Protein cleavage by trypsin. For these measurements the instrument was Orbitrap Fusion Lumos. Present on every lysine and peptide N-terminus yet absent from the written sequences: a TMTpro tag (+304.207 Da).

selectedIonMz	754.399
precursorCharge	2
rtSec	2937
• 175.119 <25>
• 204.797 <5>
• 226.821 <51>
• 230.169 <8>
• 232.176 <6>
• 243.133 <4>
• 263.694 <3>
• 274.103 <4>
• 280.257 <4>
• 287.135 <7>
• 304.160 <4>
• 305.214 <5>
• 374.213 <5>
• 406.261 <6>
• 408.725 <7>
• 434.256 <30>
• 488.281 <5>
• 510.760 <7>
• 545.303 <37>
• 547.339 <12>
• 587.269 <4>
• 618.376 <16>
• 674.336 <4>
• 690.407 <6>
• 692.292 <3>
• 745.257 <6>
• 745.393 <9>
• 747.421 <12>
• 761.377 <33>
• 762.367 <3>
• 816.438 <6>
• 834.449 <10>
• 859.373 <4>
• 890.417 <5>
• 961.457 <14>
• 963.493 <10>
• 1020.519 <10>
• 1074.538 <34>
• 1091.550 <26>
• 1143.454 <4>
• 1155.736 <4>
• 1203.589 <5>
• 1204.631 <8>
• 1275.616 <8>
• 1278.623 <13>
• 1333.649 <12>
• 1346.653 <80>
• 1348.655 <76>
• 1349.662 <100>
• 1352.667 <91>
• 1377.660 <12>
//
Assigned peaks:
175.119 y1
274.103 SEG internal
287.135 y2-NH3
304.160 y2
305.214 whole tag
406.261 a1
434.256 b1
488.281 y4
545.303 y5
547.339 b2
618.376 b3
745.393 parent-H2O++
747.421 b4
761.377 y7
816.438 b5-H2O
834.449 b5
890.417 y8
961.457 y9
963.493 b6
1020.519 b7
1074.538 y10
1091.550 b8
1204.631 b9
Leading candidate: ELAESEGAIER
Conf.: 99%
Competing matches: -
Modified residues: only the fixed ones; Molecular formula: C57[13C]7H107N15[15N]2O24; Calculated mass: 1506.7850 Da; Cleavages seen: 10 of 10; Observed mass: 1506.783 Da; Order not shown by the fragments: none